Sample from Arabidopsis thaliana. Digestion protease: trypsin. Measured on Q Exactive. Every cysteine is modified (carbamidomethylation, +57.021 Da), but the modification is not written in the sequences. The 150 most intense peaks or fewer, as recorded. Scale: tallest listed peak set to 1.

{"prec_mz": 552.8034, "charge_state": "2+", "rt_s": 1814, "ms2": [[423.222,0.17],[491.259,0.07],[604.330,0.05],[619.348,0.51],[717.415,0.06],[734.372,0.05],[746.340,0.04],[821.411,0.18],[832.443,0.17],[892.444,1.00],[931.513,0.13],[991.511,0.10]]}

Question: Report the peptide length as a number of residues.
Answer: The peptide is 10 residues long.

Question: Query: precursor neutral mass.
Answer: Take the m/z, subtract 1.00728, multiply what remains by 2, and you get 1103.592 Da.

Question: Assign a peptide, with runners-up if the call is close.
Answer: LVASDPVFEK
Estimated probability: 99%

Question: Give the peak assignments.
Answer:
- 423.222: y3
- 619.348: y5
- 734.372: y6
- 821.411: y7
- 892.444: y8
- 991.511: y9